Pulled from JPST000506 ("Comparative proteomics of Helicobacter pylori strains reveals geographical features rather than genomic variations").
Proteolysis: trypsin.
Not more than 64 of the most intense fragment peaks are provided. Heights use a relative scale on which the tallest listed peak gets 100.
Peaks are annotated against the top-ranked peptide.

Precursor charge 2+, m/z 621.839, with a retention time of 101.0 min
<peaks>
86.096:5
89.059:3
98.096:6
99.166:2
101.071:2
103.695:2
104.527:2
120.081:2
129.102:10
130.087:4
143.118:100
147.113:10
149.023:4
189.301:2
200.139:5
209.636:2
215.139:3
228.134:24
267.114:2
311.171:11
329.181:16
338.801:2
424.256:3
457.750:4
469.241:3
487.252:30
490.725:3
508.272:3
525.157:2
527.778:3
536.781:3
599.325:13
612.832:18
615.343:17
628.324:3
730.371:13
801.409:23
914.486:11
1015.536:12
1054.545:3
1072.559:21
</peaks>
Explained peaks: 147.113 is y1, 487.252 is y4, 615.343 is y5, 730.371 is y6, 801.409 is y7, 914.486 is y8, 457.750 is y8++, 1015.536 is y9, 508.272 is y9++, 1072.559 is y10, 536.781 is y10++, 228.134 is b2, 329.181 is b3, 628.324 is b6, 129.102 is y1-H2O, 130.087 is y1-NH3, 469.241 is y4-H2O, 1054.545 is y10-H2O, 527.778 is y10-H2O++, 311.171 is b3-H2O, 424.256 is b4-H2O, 143.118 is a1, 200.139 is a2, 612.832 is precursor-H2O++, 215.139 is internal-TL, 86.096 is Imm-L/I
Shortlist:
- [+57.0215]-IGTLADKPNEK (fair)
Observed mass: 1241.663 Da